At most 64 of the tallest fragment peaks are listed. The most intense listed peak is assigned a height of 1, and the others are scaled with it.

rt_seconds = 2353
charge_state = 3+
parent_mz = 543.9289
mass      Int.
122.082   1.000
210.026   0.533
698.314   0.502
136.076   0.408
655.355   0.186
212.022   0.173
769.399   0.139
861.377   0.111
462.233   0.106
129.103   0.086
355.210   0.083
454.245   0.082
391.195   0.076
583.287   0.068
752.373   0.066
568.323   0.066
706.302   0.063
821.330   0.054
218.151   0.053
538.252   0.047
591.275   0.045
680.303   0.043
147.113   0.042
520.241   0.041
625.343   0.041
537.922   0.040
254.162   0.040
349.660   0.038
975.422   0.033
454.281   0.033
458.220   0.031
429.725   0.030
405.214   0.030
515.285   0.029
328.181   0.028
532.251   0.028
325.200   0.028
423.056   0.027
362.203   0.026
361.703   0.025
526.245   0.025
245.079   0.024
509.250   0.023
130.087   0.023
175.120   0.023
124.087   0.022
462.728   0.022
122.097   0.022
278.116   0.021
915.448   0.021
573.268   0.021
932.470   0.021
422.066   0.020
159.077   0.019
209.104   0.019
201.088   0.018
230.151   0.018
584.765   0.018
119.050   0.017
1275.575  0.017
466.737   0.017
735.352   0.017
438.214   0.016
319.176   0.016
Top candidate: RPAEEDYNSNVHAK
Reliability: 0.99
Also possible: none
Modifications: none | Molecular formula: C68H104N22O25 | Theoretical neutral mass: 1628.7543 Da | Precursor error: +6.5 ppm | Share of listed intensity explained: 48% | Cleavages seen: 12 of 13 | Neutral mass: 1628.765 Da
Peak identities:
| m/z | ion |
|---|---|
| 129.103 | y1-H2O+ |
| 130.087 | y1-NH3+ |
| 136.076 | Imm-Y |
| 147.113 | y1+ |
| 201.088 | int AE |
| 209.104 | int HA |
| 218.151 | y2+ |
| 245.079 | int ED |
| 254.162 | b2+ |
| 278.116 | int YN |
| 319.176 | y6-H2O++ |
| 325.200 | b3+ |
| 328.181 | y6++ |
| 349.660 | b6++ |
| 355.210 | y3+ |
| 438.214 | int SNVH |
| 454.245 | b4+ |
| 454.281 | y4+ |
| 458.220 | y8-NH3++ |
| 466.737 | y8++ |
| 537.922 | parent-H2O+++ |
| 538.252 | parent-NH3+++ |
| 568.323 | y5+ |
| 583.287 | b5+ |
| 655.355 | y6+ |
| 680.303 | b6-H2O+ |
| 698.314 | b6+ |
| 752.373 | y7-NH3+ |
| 769.399 | y7+ |
| 861.377 | b7+ |
| 932.470 | y8+ |
| 975.422 | b8+ |
| 1275.575 | b11+ |

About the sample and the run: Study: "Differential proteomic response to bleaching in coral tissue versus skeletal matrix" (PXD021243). Experimental condition: organism: Montipora capitata; material: skeletal matrix; treatment: non-bleached. Proteolytic enzyme: trypsin. Instrument used: Q Exactive. Fragmentation used: HCD.